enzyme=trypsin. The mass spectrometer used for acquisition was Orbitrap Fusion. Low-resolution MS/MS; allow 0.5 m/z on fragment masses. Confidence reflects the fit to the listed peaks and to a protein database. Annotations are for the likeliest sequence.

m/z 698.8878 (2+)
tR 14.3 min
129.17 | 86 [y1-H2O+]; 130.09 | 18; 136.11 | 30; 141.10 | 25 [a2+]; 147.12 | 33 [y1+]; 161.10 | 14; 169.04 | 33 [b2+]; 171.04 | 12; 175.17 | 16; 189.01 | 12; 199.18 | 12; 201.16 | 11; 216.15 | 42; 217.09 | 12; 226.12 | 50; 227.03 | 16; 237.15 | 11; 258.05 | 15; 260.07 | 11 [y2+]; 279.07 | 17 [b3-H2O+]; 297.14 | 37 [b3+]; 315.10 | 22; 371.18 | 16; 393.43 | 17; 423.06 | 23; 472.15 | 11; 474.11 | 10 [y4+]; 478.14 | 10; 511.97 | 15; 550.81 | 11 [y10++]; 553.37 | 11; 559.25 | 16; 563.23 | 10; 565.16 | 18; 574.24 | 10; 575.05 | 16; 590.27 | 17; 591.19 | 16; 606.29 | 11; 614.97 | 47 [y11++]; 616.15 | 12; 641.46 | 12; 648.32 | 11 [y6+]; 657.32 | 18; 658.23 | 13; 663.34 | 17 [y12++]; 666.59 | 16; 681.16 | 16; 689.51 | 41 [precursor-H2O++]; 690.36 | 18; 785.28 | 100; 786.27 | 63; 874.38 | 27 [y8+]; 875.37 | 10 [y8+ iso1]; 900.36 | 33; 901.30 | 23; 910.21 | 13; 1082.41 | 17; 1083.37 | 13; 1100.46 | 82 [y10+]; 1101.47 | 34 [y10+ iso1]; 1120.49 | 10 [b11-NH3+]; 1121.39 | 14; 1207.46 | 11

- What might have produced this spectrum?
  APKPEPESSLTLK, confident

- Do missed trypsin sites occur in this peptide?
  No.

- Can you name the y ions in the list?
  y1, y2, y4, y6, y8, y10, y11 and y12.

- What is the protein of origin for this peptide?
  Negative elongation factor E (Nelf-E, P92204, Drosophila melanogaster), residues 36 to 48.